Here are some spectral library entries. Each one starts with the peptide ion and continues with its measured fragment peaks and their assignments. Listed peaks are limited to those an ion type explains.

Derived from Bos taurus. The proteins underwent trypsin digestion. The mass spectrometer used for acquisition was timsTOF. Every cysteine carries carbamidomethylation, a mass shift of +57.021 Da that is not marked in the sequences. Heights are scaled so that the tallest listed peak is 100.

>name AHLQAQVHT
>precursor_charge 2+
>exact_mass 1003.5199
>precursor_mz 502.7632
#Product m/z;abundance;Annotation
209.103;10;b2
251.147;11;int. HL
257.125;12;y2
322.183;24;b3
328.157;16;int. QAQ
356.189;12;y3
422.244;10;a4
433.217;7;b4-NH3
450.241;22;b4
467.242;24;y8^2+
521.276;23;b5
555.287;29;y5
649.336;72;b6
665.322;35;y6-H2O
683.341;40;y6
748.403;34;b7
796.424;100;y7
915.466;18;y8-H2O
933.472;13;y8
1004.521;33;precursor
$$$$
Match confidence: 0.99

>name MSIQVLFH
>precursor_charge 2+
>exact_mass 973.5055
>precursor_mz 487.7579
#Product m/z;abundance;Annotation
242.150;13;int. IQ
303.147;97;y2
329.182;34;int. SIQ
416.226;52;y3
515.295;46;y4
626.331;100;y5-NH3
643.349;27;y5
756.437;30;y6
843.470;55;y7
$$$$
Match confidence: 0.99